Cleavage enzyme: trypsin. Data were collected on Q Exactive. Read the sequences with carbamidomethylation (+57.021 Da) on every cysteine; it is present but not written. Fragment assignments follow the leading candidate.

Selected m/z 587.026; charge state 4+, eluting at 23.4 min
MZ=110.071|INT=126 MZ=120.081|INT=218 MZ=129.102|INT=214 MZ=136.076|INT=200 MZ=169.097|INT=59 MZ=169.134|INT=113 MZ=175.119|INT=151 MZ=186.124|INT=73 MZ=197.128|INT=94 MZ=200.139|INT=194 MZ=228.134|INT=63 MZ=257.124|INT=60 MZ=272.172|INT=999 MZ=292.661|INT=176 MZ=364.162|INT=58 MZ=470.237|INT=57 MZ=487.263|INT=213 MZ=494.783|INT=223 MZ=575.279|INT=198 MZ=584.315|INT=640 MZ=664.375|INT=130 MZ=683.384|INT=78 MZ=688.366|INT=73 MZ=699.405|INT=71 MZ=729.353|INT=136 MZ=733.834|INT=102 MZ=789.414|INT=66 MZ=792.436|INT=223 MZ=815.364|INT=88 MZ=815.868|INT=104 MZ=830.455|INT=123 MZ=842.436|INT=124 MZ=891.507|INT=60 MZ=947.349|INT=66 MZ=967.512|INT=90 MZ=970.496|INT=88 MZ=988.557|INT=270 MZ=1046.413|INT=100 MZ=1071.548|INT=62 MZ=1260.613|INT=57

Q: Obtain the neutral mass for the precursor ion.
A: With 1.00728 as the proton mass, (m/z − 1.00728) × 4 = 2344.075 Da.

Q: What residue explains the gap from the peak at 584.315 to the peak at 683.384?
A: Observed difference: 99.069. Matching residue: valine (V). Residue mass: 99.068.

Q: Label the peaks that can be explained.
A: y1 +R = 175.119; y4 +PSQ = 487.263; y5 +P = 584.315; y5 2+ = 292.661; y6 +V = 683.384; y7 +F = 830.455; y8 +H = 967.512; y12 2+ = 733.834; y13 2+ +Y = 815.364; b4 = 470.237; a2 = 186.124; H immonium = 110.071; F immonium = 120.081; Y immonium = 136.076; y13 2+ iso1 = 815.868

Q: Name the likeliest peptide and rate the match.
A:
  VNQQFVYSCDHHFVPPSQR - 98%

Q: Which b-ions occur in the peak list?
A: b4.

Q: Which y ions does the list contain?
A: y1, y4, y5, y6, y7, y8, y12 and y13.

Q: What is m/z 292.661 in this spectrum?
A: The peak at m/z 292.661 is y5 2+: the last 5 residues (PPSQR), charge 2+.